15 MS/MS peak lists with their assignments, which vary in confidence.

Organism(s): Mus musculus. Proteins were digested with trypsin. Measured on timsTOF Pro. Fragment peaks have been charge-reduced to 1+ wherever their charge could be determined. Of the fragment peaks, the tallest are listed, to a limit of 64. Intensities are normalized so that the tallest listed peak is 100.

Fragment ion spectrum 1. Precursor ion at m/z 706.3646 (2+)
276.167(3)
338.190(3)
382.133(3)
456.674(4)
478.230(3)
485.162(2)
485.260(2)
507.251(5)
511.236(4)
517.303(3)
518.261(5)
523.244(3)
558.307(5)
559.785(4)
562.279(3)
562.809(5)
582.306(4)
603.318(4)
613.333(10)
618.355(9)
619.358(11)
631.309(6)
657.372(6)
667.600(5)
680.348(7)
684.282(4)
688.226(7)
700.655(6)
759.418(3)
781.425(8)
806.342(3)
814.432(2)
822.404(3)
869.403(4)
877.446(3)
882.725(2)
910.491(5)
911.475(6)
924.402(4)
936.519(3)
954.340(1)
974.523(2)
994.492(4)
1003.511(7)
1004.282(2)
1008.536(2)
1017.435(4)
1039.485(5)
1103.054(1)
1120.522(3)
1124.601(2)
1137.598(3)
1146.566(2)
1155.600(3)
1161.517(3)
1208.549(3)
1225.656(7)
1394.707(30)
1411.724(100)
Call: WTK[hydroxyisobutyryl]EYTLQTR
P(correct): 75%
Not ruled out: another sequence or form, probability 25%
Identified fragments: 276.167 (y2); 517.303 (y4); 559.785 (b8-H2O^2+); 562.809 (y8^2+); 603.318 (a4); 613.333 (y9^2+); 618.355 (y5); 631.309 (b4); 781.425 (y6); 1124.601 (y8); 1225.656 (y9); 1411.724 (parent)

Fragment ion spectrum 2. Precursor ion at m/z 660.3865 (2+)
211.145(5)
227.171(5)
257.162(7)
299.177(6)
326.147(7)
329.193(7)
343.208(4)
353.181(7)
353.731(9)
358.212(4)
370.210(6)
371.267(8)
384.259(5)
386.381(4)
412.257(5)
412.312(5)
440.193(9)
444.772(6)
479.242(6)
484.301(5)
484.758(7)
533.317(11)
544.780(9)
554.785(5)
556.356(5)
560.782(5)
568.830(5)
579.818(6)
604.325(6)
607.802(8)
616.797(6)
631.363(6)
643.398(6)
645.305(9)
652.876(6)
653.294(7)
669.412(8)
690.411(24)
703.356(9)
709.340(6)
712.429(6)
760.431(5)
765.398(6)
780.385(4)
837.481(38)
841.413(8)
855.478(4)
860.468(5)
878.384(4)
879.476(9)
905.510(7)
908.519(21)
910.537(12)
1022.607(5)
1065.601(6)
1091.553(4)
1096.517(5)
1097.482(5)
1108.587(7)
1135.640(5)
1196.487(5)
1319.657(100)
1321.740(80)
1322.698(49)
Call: IANLAFVTK[hydroxyisobutyryl]TR
P(correct): 40%
Not ruled out: another sequence or form, probability 60%
Identified fragments: 384.259 (a4); 412.257 (b4); 690.411 (y5); 837.481 (y6); 908.519 (y7); 1135.640 (y9)

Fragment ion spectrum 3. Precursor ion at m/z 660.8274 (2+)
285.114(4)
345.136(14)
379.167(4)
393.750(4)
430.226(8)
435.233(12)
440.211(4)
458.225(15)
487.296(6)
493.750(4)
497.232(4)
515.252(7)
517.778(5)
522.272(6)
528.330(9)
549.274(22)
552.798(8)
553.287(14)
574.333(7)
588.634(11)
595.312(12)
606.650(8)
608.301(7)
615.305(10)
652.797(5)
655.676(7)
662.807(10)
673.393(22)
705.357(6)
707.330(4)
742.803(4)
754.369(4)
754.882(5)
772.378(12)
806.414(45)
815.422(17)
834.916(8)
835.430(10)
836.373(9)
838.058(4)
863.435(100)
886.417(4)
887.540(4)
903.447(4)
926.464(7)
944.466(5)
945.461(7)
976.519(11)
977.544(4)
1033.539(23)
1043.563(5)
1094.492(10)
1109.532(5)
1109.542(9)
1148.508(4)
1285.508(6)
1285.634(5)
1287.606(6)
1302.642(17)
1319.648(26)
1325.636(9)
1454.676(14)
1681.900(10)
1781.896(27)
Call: DTAGLGGK[Lactyl]GGPYR
P(correct): 90%
Not ruled out: none close
PTMs: lactylation on K8 | Bonds covered: 7 of 12 | Stretches of unproven order: D1-T2, G7-K8, P11-R13
Identified fragments: 345.136 (b4); 430.226 (a5); 435.233 (y3); 440.211 (b5-H2O); 458.225 (b5); 497.232 (b6-H2O); 515.252 (b6); 549.274 (y5); 552.798 (y11^2+); 754.369 (b8-H2O); 772.378 (b8); 806.414 (y7); 863.435 (y8); 886.417 (b10); 976.519 (y9); 1033.539 (y10)

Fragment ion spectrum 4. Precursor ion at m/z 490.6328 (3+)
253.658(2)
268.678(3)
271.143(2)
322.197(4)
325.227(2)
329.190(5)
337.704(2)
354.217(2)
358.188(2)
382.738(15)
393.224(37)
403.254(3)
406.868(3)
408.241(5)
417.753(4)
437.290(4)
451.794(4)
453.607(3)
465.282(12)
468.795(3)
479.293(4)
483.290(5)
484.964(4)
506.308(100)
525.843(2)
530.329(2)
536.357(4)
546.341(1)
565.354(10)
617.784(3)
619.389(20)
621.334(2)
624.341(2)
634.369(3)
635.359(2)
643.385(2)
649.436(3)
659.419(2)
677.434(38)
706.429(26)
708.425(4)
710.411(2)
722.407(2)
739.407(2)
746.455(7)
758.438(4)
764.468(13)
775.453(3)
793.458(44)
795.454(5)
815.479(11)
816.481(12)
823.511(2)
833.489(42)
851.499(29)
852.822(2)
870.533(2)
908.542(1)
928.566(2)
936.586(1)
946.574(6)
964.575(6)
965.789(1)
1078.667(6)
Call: LHK[hydroxyisobutyryl]VISSILAFR
P(correct): 90%
Not ruled out: none close
PTMs: hydroxyisobutyrylation on K3 | Bonds covered: 6 of 11 | Stretches of unproven order: L1-K3, V4-I5, A10-R12
Identified fragments: 253.658 (y4^2+); 382.738 (b6^2+); 393.224 (y3); 437.290 (a3); 465.282 (b3); 506.308 (y4); 530.329 (b9-H2O^2+); 546.341 (b4-H2O); 619.389 (y5); 649.436 (a5); 659.419 (b5-H2O); 677.434 (b5); 706.429 (y6); 746.455 (b6-H2O); 764.468 (b6); 775.453 (y7-H2O); 793.458 (y7); 833.489 (b7-H2O); 851.499 (b7); 936.586 (a8); 946.574 (b8-H2O); 964.575 (b8)

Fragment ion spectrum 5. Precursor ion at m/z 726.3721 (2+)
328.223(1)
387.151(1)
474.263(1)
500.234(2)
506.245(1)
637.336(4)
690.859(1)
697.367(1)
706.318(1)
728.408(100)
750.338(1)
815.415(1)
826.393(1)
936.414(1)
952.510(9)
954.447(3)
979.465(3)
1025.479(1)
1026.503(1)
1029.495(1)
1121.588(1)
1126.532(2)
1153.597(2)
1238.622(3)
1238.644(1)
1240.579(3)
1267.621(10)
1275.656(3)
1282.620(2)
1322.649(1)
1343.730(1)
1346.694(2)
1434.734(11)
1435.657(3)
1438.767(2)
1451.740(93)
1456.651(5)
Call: ALDEATK[hydroxyisobutyryl]YALDR
P(correct): 40%
Not ruled out: another sequence or form, probability 60%
Identified fragments: 474.263 (y4); 500.234 (b5); 637.336 (y5); 690.859 (y11^2+); 815.415 (b7); 952.510 (y7); 1267.621 (y10); 1451.740 (parent)

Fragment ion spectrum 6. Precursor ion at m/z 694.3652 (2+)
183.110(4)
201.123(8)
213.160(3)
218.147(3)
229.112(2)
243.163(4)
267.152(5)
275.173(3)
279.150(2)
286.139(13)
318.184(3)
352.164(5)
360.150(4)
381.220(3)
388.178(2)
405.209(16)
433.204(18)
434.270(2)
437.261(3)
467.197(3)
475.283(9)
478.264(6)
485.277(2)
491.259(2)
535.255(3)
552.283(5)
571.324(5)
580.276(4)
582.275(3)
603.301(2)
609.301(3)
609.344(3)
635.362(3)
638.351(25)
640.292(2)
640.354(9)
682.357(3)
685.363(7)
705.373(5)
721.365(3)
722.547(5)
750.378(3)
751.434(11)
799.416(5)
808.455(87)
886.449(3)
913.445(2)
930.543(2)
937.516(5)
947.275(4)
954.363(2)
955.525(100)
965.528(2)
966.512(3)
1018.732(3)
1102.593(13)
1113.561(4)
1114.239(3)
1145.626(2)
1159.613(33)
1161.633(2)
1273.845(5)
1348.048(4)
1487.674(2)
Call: DLGFFGIYK[Lactyl]GAK
P(correct): 90%
Not ruled out: none close
PTMs: lactylation on K9 | Bonds covered: 9 of 11 | Stretches of unproven order: D1-L2, A11-K12
Identified fragments: 201.123 (a2); 218.147 (y2); 275.173 (y3); 286.139 (b3); 352.164 (internal GFF); 433.204 (b4); 475.283 (y4); 478.264 (y8^2+); 552.283 (a5); 580.276 (b5); 638.351 (y5); 685.363 (parent-H2O^2+); 750.378 (b7); 751.434 (y6); 808.455 (y7); 913.445 (b8); 955.525 (y8); 1102.593 (y9); 1113.561 (b9); 1159.613 (y10)

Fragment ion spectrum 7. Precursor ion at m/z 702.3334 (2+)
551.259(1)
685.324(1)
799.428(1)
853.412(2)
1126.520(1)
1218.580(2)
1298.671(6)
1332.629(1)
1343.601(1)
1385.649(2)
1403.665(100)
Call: ANVEHMTEK[hydroxyisobutyryl]MK
P(correct): 35%
Not ruled out: another sequence or form, probability 65%
Identified fragments: 551.259 (b5); 853.412 (y6); 1126.520 (b9); 1218.580 (y9); 1332.629 (y10); 1403.665 (parent)

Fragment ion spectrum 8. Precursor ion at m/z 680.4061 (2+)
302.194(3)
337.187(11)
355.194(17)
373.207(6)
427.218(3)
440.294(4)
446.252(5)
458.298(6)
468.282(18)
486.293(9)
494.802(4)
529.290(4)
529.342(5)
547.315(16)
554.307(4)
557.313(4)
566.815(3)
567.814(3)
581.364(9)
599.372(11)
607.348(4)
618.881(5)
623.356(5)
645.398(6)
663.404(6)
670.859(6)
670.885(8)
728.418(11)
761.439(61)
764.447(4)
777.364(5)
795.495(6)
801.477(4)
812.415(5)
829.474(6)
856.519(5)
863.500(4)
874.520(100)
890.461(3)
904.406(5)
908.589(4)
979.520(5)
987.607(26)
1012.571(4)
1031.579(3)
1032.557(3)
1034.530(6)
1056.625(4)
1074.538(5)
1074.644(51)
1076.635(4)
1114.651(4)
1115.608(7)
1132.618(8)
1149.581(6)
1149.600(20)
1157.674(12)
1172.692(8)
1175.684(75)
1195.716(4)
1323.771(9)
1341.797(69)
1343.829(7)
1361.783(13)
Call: ALTSILK[hydroxyisobutyryl]TEGLK
P(correct): 90%
Not ruled out: none close
PTMs: hydroxyisobutyrylation on K7 | Bonds covered: 8 of 11 | Termini: one end was not made by the enzyme | Stretches of unproven order: A1-L2, E9-L11
Identified fragments: 355.194 (b4-H2O); 373.207 (b4); 446.252 (y4); 458.298 (a5); 468.282 (b5-H2O); 486.293 (b5); 529.290 (y5-H2O); 547.315 (y5); 581.364 (b6-H2O); 599.372 (b6); 607.348 (b11^2+); 761.439 (y6); 795.495 (b7-H2O); 856.519 (y7-H2O); 874.520 (y7); 987.607 (y8); 1056.625 (y9-H2O); 1074.644 (y9); 1157.674 (y10-H2O); 1175.684 (y10); 1195.716 (b11-H2O)

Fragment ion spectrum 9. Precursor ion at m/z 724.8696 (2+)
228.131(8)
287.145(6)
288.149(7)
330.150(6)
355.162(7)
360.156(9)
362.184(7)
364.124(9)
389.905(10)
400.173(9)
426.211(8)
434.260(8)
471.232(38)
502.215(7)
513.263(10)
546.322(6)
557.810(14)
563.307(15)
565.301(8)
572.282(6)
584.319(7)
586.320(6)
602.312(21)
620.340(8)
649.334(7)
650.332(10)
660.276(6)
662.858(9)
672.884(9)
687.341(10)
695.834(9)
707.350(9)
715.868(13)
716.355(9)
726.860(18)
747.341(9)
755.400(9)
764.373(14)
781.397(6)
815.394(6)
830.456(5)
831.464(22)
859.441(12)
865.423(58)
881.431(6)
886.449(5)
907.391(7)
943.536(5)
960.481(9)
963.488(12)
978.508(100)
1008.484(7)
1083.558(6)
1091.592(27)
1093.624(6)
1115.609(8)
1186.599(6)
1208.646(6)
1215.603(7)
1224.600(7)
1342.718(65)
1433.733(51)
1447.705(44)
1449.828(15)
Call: GWNILTNSEK[Lactyl]SK
P(correct): 85%
Not ruled out: another sequence or form, probability 15%
PTMs: lactylation on K10 | Bonds covered: 8 of 11 | Stretches of unproven order: G1-N3, S11-K12
Identified fragments: 330.150 (a3); 434.260 (y3); 471.232 (b4); 563.307 (y4); 584.319 (b5); 650.332 (y5); 715.868 (parent-H2O^2+); 716.355 (parent-NH3^2+); 747.341 (y6-NH3); 764.373 (y6); 781.397 (b7-H2O); 865.423 (y7); 886.449 (b8); 960.481 (y8-H2O); 978.508 (y8); 1091.592 (y9); 1215.603 (b10)

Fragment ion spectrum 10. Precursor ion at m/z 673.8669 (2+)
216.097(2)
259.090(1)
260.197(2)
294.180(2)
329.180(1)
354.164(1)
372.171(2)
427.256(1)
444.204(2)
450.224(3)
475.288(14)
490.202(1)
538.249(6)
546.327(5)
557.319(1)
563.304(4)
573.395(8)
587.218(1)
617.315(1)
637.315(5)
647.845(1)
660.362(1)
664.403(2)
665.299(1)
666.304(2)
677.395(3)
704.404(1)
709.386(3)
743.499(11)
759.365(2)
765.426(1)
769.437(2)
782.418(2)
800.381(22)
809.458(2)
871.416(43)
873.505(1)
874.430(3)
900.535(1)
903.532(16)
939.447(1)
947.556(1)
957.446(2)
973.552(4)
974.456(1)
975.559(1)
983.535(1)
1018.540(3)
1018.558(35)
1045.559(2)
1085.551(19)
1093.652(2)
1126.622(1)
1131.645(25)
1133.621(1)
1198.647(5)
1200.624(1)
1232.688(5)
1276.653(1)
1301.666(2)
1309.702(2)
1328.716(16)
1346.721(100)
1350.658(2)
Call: NTLDC[Carbamidomethyl]GLK[Lactyl]ILK
P(correct): 90%
Not ruled out: none close
PTMs: carbamidomethylation on C5 and lactylation on K8 | Bonds covered: 9 of 10 | Stretches of unproven order: G6-L7
Identified fragments: 216.097 (b2); 260.197 (y2); 329.180 (b3); 444.204 (b4); 557.319 (y9-H2O^2+); 573.395 (y4); 587.218 (b5-NH3); 743.499 (y6); 903.532 (y7); 974.456 (b8); 1018.558 (y8); 1131.645 (y9); 1200.624 (b10); 1232.688 (y10); 1346.721 (parent)

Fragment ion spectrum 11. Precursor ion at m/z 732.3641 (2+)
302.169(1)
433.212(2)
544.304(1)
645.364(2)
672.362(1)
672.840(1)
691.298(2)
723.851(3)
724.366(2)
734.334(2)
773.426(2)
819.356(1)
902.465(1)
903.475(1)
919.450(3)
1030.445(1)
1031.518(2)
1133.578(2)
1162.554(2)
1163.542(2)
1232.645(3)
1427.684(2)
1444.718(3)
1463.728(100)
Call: SK[hydroxyisobutyryl]MEEQTQQIR
P(correct): 30%
Not ruled out: another sequence or form, probability 70%
Identified fragments: 302.169 (b2); 433.212 (b3); 645.364 (y5); 691.298 (b5); 723.851 (parent-NH3^2+); 773.426 (y6); 819.356 (b6); 902.465 (y7); 903.475 (y7 isotope); 1030.445 (b8-H2O); 1031.518 (y8); 1162.554 (y9)

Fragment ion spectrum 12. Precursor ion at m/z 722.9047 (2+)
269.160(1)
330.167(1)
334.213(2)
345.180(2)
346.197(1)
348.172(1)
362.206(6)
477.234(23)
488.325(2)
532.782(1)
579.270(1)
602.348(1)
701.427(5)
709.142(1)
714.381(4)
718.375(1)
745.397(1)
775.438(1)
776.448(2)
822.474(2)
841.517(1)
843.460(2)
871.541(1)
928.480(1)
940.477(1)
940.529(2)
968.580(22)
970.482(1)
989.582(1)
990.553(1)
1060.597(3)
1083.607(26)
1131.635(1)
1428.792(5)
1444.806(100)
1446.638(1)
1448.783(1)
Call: FK[hydroxyisobutyryl]DPGLVDQLVK
P(correct): 40%
Not ruled out: another sequence or form, probability 60%
Identified fragments: 330.167 (internal K[hydroxyisobutyryl]D); 334.213 (a2); 345.180 (b2-NH3); 362.206 (b2); 477.234 (b3); 602.348 (y5); 701.427 (y6); 714.381 (parent-NH3^2+); 843.460 (b7); 871.541 (y8); 940.477 (b8-H2O); 968.580 (y9); 1083.607 (y10); 1444.806 (parent)

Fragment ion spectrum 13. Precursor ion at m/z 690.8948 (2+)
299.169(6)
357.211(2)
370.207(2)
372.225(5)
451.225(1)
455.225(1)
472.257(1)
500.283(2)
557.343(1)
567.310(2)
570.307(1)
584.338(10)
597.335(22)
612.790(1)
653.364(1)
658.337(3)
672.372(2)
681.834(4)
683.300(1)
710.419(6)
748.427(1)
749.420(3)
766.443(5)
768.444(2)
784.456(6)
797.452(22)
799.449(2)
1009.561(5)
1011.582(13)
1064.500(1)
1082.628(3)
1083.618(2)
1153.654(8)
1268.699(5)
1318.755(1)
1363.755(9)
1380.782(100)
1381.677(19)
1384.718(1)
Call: LNAAK[hydroxyisobutyryl]SLPQPQK
P(correct): 90%
Not ruled out: none close
PTMs: hydroxyisobutyrylation on K5 | Bonds covered: 8 of 11 | Stretches of unproven order: L1-N2, P10-K12
Identified fragments: 299.169 (b3); 357.211 (internal AAK[hydroxyisobutyryl]); 370.207 (b4); 372.225 (y3); 500.283 (y4); 567.310 (b5-NH3); 584.338 (b5); 597.335 (y5); 653.364 (b6-H2O); 710.419 (y6); 766.443 (b7-H2O); 784.456 (b7); 797.452 (y7); 1009.561 (b9); 1011.582 (y8); 1082.628 (y9); 1153.654 (y10); 1380.782 (parent)

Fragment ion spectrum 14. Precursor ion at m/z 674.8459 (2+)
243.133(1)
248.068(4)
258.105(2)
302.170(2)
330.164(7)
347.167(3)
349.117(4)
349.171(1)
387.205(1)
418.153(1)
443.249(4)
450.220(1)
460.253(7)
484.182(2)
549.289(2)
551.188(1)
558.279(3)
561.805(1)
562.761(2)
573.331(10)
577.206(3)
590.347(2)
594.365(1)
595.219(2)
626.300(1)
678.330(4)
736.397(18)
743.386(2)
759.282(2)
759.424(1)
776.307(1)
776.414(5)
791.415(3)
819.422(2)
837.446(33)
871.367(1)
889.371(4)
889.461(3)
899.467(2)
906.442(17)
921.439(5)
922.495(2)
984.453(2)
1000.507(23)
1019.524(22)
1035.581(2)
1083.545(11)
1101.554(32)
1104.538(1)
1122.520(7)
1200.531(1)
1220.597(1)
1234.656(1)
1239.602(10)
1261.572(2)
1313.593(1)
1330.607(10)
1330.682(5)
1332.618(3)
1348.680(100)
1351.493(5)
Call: DK[hydroxyisobutyryl]LDLEVTDSK
P(correct): 90%
Not ruled out: none close
PTMs: hydroxyisobutyrylation on K2 | Bonds covered: 7 of 10 | Stretches of unproven order: D1-K2, D9-K11
Identified fragments: 302.170 (a2); 330.164 (b2); 349.171 (y3); 387.205 (y7-H2O^2+); 443.249 (b3); 450.220 (y4); 549.289 (y5); 558.279 (b4); 678.330 (y6); 791.415 (y7); 899.467 (b7); 906.442 (y8); 1000.507 (b8); 1019.524 (y9); 1348.680 (parent)

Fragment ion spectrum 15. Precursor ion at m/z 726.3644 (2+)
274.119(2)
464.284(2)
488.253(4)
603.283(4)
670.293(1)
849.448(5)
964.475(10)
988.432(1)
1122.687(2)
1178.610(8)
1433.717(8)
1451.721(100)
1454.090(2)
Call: C[Carbamidomethyl]LK[hydroxyisobutyryl]DGGGDVAFVK
P(correct): 40%
Not ruled out: another sequence or form, probability 60%
Identified fragments: 274.119 (b2); 464.284 (y4); 488.253 (b3); 603.283 (b4); 849.448 (y9); 964.475 (y10); 988.432 (b9); 1178.610 (y11); 1451.721 (parent)